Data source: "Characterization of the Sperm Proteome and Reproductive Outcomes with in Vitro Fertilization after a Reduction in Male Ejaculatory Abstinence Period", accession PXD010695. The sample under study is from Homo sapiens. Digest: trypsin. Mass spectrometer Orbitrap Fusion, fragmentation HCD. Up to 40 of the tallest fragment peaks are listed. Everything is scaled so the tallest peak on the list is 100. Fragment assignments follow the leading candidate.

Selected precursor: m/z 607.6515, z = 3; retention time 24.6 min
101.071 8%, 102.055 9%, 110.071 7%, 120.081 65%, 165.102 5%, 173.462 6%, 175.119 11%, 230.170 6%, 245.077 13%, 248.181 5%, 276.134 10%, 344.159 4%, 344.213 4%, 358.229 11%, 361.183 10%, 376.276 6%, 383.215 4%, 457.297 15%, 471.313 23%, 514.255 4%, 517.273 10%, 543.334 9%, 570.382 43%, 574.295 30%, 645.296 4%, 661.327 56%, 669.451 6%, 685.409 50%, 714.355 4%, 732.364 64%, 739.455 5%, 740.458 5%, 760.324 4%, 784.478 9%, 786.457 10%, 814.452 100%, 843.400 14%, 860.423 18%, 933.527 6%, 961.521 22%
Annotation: y1 at 175.119 | y3 at 361.183 | y5 at 517.273 | y6 at 574.295 | y7 at 661.327 | y8 at 732.364 | y9 at 860.423 | b1 at 358.229 | b2 at 471.313 | b3 at 570.382 | b4 at 685.409 | b5 at 814.452 | b6 at 961.521 | y3-NH3 at 344.159 | y8-H2O at 714.355 | y9-NH3 at 843.400 | a5 at 786.457 | a6 at 933.527 | int(DE) at 245.077 | int(FQ) at 276.134 | imm. Q at 101.071 | imm. E at 102.055 | imm. F at 120.081 | tag ion at 230.170
Matches: {"(tmt)-QLVDEFQASGGVGER": "99%"}
Modified residues: a TMT 6/10/11-plex tag on the N-terminus
Molecular formula: C75[13C]4H126N21[15N]O27
Theoretical neutral mass: 1819.9267 Da
Error: +3.3 ppm
Matched intensity: 86%
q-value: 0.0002
Species: Homo sapiens
Order not fixed by the main ion series: G11-V12, G13-E14